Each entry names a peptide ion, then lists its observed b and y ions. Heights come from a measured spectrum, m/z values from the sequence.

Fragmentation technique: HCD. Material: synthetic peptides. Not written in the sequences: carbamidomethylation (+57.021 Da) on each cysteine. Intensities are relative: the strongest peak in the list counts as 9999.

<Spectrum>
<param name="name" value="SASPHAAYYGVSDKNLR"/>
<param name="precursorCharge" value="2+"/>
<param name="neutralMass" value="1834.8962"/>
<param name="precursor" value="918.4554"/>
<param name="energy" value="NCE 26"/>
<mz>480.2201 530.3409 551.2573 622.2944 747.3784 785.3577 795.9048 839.4208 888.4897 948.4210 1051.5531 1214.6165 1285.6536 1356.6907</mz>
<intensity>909 1817 2727 1817 1817 1817 9999 2727 2727 909 2727 2727 3635 1817</intensity>
<ann>"b5" "y4" "b6" "b7" "y13^2" "b8" "y14^2" "y15^2" "y8" "b9" "y9" "y10" "y11" "y12"</ann>
</Spectrum>

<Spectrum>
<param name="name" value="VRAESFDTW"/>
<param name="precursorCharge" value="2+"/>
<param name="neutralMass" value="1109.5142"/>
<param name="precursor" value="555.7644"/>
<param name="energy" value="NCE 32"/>
<mz>205.0972 256.1768 306.1448 453.7194 456.2565 543.2885 690.3569 805.3839 906.4316</mz>
<intensity>4199 200 1999 400 900 1100 1700 9999 4299</intensity>
<ann>"y1" "b2" "y2" "b8^2" "b4" "b5" "b6" "b7" "b8"</ann>
</Spectrum>

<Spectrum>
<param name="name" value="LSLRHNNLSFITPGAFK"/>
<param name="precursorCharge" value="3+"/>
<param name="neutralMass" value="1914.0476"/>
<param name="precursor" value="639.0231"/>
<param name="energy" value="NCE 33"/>
<mz>147.1128 183.1128 201.1234 260.1499 294.1812 361.2088 365.2183 418.2303 422.2398 470.3085 474.7723 518.2883 519.2925 591.8226 607.3674 620.3402 648.3646 698.8884 721.4104 733.4243 801.4310 835.4533 857.9730 880.4927 901.4890 948.5374 967.5247 1035.5695 1080.6088 1182.6378</mz>
<intensity>1500 200 1100 300 1300 1800 400 9999 800 700 1999 2900 8300 1000 1200 3701 600 400 800 1800 200 1700 600 2500 900 500 3401 400 400 600</intensity>
<ann>"y1" "y3^2" "b2" "y5^2" "y2" "b6^2" "y3" "b7^2" "y4" "b4" "b8^2" "b9^2" "y5" "b10^2" "b5" "y6" "b11^2" "b12^2" "b6" "y7" "y14^2" "b7" "y15^2" "y8" "y16^2" "b8" "y9" "b9" "y10" "b10"</ann>
</Spectrum>

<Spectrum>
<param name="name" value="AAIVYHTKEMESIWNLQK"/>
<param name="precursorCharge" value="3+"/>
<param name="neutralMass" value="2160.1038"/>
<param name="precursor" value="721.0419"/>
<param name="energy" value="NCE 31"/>
<mz>143.0815 147.1128 256.1656 275.1714 355.2340 388.2554 502.2984 507.2744 518.2973 572.7946 637.3159 655.3562 680.8319 688.3777 703.3608 737.3740 753.8847 756.4039 801.4617 822.4141 887.4351 888.4938 903.9458 953.4800 1010.0220 1013.5414 1017.5364 1045.5406 1148.5769 1277.6195 1405.7144 1506.7621</mz>
<intensity>3200 2500 9999 2199 2199 2500 3601 400 600 200 900 1200 1000 7997 900 200 1100 700 1800 4399 1100 5200 5698 4699 2300 600 2300 600 1600 1400 1100 1100</intensity>
<ann>"b2" "y1" "b3" "y2" "b4" "y3" "y4" "b9^2" "b5" "b10^2" "b11^2" "b6" "b12^2" "y5" "y11^2" "b13^2" "y12^2" "b7" "y6" "y13^2" "b15^2" "y7" "y14^2" "y15^2" "y16^2" "b9" "y8" "y17^2" "y9" "y10" "y11" "y12"</ann>
</Spectrum>

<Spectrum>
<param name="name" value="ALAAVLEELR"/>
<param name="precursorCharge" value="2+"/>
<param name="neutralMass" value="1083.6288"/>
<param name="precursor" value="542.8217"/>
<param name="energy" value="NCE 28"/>
<mz>175.1190 185.1284 256.1656 288.2030 327.2027 330.1898 379.7240 415.2425 417.2456 426.2711 450.7611 507.3031 539.3552 546.2882 659.3723 758.4407 829.4778 900.5149</mz>
<intensity>500 6298 5097 900 3501 100 700 100 1000 1899 300 100 300 4099 9799 6498 5898 9999</intensity>
<ann>"y1" "b2" "b3" "y2" "b4" "y5^2" "y6^2" "y7^2" "y3" "b5" "y8^2" "y9^2" "b6" "y4" "y5" "y6" "y7" "y8"</ann>
</Spectrum>

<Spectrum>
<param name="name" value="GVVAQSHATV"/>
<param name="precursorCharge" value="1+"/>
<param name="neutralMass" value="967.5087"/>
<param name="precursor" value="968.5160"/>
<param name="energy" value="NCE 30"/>
<mz>256.1656 327.2027 427.2299 455.2613 514.2620 542.2933 679.3522 713.3577 750.3893 812.4261 851.4370</mz>
<intensity>2400 1000 6098 1300 5400 1800 5400 3300 9999 1400 4699</intensity>
<ann>"b3" "b4" "y4" "b5" "y5" "b6" "b7" "y7" "b8" "y8" "b9"</ann>
</Spectrum>

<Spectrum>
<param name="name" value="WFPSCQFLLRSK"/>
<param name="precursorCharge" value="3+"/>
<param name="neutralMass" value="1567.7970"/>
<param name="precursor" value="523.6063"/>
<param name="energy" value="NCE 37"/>
<mz>147.1128 252.1686 308.7107 334.1550 390.2459 503.3300 518.2398 526.2895 569.8055 616.4141 618.3319 691.8661 763.4825 891.5411 1051.5717 1138.6038 1235.6565</mz>
<intensity>1000 200 300 2199 4099 8300 400 2300 3701 9599 9999 1100 9301 4899 4299 7699 200</intensity>
<ann>"y1" "y4^2" "y5^2" "b2" "y3" "y4" "b4" "y8^2" "y9^2" "y5" "y10^2" "y11^2" "y6" "y7" "y8" "y9" "y10"</ann>
</Spectrum>

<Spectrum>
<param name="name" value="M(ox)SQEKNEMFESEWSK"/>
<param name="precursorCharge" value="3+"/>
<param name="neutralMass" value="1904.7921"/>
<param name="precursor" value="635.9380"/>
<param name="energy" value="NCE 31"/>
<mz>147.1128 234.1448 235.0747 363.1333 367.6605 420.2242 432.1818 456.7085 492.1759 497.7021 549.2667 620.2708 679.2736 707.8190 734.3138 765.3414 772.3403 836.3696 863.3564 879.8856 912.4098 994.3969 1043.4503 1172.4928 1286.5358</mz>
<intensity>2900 3701 1400 700 500 4299 2500 600 1200 800 1500 700 400 700 1100 7699 600 500 4899 700 9999 1500 1500 400 700</intensity>
<ann>"y1" "y2" "b2" "b3" "b6^2" "y3" "b7^2" "y7^2" "b4" "b8^2" "y4" "b5" "b11^2" "y11^2" "b6" "y6" "y12^2" "y13^2" "b7" "y14^2" "y7" "b8" "y8" "y9" "y10"</ann>
</Spectrum>

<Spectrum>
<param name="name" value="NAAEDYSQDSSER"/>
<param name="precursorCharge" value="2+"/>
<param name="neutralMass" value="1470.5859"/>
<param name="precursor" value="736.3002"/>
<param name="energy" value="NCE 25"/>
<mz>175.1190 186.0873 257.1244 386.1670 391.1936 478.2256 501.1940 593.2526 608.2416 643.7602 664.2573 721.3111 808.3431 971.4065 1086.4335 1215.4761 1286.5132</mz>
<intensity>800 8798 5600 2600 1000 1800 2099 2400 900 2700 1100 1999 8398 6401 9999 9999 8500</intensity>
<ann>"y1" "b2" "b3" "b4" "y3" "y4" "b5" "y5" "y10^2" "y11^2" "b6" "y6" "y7" "y8" "y9" "y10" "y11"</ann>
</Spectrum>

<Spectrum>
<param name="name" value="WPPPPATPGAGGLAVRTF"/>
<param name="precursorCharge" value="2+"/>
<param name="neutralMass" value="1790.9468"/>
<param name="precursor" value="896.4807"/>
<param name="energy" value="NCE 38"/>
<mz>166.0863 284.1393 381.1921 423.2350 522.3035 523.2931 573.8170 593.3406 657.8619 706.3882 754.9146 763.4461 803.4410 820.4676 891.5047 948.5261 1045.5789 1146.6266 1217.6637 1314.7164 1411.7692 1508.8220 1605.8748</mz>
<intensity>400 1700 3601 400 300 1800 700 500 800 9999 2199 500 800 1200 700 900 8900 1300 1200 5800 5200 9301 200</intensity>
<ann>"y1" "b2" "b3" "y3" "y4" "y11^2" "y12^2" "y5" "y14^2" "y15^2" "y16^2" "y7" "y17^2" "y8" "y9" "y10" "y11" "y12" "y13" "y14" "y15" "y16" "y17"</ann>
</Spectrum>

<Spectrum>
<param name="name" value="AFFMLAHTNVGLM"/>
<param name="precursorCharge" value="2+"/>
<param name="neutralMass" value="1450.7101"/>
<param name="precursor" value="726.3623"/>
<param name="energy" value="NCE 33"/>
<mz>150.0583 219.1128 263.1424 320.1638 366.1812 419.2323 497.2217 517.2498 566.7841 595.2948 610.3058 634.3229 681.3429 771.3818 818.4018 842.4189 919.4495 955.5030 1033.4924 1086.5435 1132.5608 1189.5823 1233.6118 1302.6664</mz>
<intensity>9999 5800 3501 700 4499 300 900 600 200 100 700 200 900 800 1700 800 1899 800 3000 1000 2300 7797 800 800</intensity>
<ann>"y1" "b2" "y2" "y3" "b3" "y4" "b4" "b9^2" "b10^2" "b11^2" "b5" "y6" "b6" "y7" "b7" "y8" "b8" "y9" "b9" "y10" "b10" "b11" "y11" "b12"</ann>
</Spectrum>

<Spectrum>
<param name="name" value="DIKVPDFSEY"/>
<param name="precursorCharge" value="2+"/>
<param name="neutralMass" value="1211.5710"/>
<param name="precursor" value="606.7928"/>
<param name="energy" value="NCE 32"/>
<mz>182.0812 229.1183 311.1237 357.2133 398.1558 456.2816 553.3344 668.3614 757.3039 815.4298 856.3723 902.4618 984.4673 1031.5044</mz>
<intensity>9999 1300 500 1700 500 7001 300 2700 2700 2099 400 1100 2099 1200</intensity>
<ann>"y1" "b2" "y2" "b3" "y3" "b4" "b5" "b6" "y6" "b7" "y7" "b8" "y8" "b9"</ann>
</Spectrum>